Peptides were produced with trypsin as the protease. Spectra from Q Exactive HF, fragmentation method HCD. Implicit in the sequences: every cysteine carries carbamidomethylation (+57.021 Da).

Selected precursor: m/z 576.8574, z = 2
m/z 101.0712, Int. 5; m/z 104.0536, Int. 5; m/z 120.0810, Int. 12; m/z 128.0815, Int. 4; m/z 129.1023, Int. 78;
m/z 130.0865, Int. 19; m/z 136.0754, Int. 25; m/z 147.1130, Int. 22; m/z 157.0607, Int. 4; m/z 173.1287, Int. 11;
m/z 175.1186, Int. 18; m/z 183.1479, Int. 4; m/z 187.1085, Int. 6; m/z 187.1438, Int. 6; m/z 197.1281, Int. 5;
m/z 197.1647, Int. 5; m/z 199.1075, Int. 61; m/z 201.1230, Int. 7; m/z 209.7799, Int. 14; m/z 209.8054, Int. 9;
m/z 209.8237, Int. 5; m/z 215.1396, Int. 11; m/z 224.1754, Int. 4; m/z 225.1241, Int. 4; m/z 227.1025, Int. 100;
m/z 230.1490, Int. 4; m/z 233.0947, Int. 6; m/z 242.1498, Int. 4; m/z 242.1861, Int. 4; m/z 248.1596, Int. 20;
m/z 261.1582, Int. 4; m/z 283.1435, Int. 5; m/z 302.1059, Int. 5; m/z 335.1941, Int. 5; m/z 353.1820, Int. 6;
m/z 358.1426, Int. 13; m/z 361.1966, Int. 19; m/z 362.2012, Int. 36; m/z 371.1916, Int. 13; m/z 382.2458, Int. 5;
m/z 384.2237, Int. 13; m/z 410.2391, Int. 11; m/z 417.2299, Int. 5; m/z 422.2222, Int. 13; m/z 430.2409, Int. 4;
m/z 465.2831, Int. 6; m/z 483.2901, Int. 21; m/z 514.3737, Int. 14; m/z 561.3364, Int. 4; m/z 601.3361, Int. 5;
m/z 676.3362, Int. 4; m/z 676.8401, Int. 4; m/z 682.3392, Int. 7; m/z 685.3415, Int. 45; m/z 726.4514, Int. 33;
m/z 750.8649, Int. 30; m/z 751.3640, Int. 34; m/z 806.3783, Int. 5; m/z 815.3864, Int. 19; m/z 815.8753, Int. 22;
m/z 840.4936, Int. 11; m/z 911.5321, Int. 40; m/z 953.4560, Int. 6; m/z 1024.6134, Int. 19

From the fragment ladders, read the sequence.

The neutral mass calculated from the precursor m/z 576.8574 and charge 2+ is 1151.700 Da.

y ladder, read from the C-terminal end, beginning with water plus a proton (19.018):
y1 175.1186: +156.1008 = R
y ion 514.3737: +339.2551 = an unassigned stretch
y ion 726.4514: +212.0777 = tentatively D + P, order unknown
y ion 840.4936: +114.0422 = N
y ion 911.5321: +71.0385 = A
y ion 1024.6134: +113.0813 = L/I
From the last y ion up to MH+: 128.09 = K

Combined: KLAN[212.0777 Da][339.2551 Da]R. These steps give only the mass of each gap. L stands for leucine or isoleucine, which have the same mass.

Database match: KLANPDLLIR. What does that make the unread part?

PD weighs 212.080, for the gap of 212.0777.
LLI weighs 339.252, for the gap of 339.2551.
The peptide's calculated mass is 1151.703 Da.

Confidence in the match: confident, 99%
Annotated peaks:
* 175.1186 = y1
* 514.3737 = y4
* 726.4514 = y6
* 840.4936 = y7
* 911.5321 = y8
* 1024.6134 = y9
* 242.1861 = b2
* 224.1754 = b2-H2O
* 410.2391 = b4-NH3